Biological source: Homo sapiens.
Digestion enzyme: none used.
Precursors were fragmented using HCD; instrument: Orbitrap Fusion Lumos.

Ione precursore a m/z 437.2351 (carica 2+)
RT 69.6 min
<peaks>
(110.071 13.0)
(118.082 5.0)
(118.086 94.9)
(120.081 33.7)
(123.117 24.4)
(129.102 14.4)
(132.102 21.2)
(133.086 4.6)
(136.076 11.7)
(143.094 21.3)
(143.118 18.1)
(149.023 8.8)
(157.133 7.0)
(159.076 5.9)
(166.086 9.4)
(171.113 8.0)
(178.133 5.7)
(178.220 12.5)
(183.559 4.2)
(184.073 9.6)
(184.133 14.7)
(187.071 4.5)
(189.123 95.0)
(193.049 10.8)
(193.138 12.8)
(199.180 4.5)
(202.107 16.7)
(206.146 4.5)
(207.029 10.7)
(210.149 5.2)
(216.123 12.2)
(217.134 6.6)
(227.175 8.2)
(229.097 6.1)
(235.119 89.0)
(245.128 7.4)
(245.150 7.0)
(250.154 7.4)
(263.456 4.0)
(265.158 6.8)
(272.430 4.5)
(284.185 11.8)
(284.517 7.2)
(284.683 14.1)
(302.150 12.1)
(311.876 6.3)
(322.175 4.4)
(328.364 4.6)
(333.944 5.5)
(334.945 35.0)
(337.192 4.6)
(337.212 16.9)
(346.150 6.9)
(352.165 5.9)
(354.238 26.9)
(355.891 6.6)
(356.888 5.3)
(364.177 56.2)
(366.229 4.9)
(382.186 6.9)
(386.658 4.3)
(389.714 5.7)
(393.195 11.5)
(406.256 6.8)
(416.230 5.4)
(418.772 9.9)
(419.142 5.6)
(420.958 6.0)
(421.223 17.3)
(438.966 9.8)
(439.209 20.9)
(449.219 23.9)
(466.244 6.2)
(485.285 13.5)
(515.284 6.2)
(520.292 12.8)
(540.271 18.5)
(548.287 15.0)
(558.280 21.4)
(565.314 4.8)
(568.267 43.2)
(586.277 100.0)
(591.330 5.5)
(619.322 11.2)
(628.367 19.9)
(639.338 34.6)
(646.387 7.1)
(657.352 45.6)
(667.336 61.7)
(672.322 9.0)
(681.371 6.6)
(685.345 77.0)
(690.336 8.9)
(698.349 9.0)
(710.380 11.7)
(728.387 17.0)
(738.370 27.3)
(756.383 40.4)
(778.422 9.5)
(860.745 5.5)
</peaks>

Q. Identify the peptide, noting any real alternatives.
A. HPFGFVAV
Est. probability: 0.99
Next best: -

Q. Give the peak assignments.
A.
m/z 110.071: imm. H
m/z 118.086: y1
m/z 120.081: imm. F
m/z 171.113: y2-H2O
m/z 189.123: y2
m/z 217.134: int(PF-CO)
m/z 235.119: b2
m/z 245.128: int(PF)
m/z 302.150: int(PFG)
m/z 352.165: int(FGF)
m/z 364.177: b3-H2O
m/z 382.186: b3
m/z 439.209: b4
m/z 449.219: int(PFGF)
m/z 548.287: int(PFGFV)
m/z 558.280: a5
m/z 568.267: b5-H2O
m/z 586.277: b5
m/z 619.322: int(PFGFVA)
m/z 657.352: a6
m/z 667.336: b6-H2O
m/z 685.345: b6
m/z 728.387: a7
m/z 738.370: b7-H2O
m/z 756.383: b7

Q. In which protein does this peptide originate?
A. SUMO-conjugating enzyme UBC9 (UBE2I, P63279), residues 20 to 27.